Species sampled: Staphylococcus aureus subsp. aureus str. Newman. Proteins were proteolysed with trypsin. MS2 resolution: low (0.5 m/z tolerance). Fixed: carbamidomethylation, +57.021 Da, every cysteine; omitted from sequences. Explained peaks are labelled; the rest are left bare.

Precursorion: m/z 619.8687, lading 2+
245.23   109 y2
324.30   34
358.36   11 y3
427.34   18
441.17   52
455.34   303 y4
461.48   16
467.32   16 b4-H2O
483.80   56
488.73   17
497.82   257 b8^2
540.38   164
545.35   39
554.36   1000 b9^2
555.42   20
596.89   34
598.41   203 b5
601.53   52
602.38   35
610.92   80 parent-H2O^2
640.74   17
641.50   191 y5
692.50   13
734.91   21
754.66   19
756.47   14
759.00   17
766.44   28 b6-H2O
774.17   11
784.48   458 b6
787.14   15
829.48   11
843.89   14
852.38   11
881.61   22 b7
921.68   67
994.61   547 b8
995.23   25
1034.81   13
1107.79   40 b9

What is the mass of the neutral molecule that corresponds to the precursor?
That works out to 1237.723 Da: (m/z − 1.00728) × 2.

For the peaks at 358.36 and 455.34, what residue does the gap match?
gap=96.98; residue=proline (P); residue mass=97.05

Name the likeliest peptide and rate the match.
FHSIIWPILL, confident

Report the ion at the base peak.
m/z 554.36 corresponds to b9^2, i.e. the first 9 residues (FHSIIWPIL), charge 2+.

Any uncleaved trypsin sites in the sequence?
There are none.

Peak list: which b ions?
b5, b6, b7, b8 and b9.

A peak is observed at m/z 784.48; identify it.
The ion observed at m/z 784.48 is b6. It represents the first 6 residues (FHSIIW), charge 1+.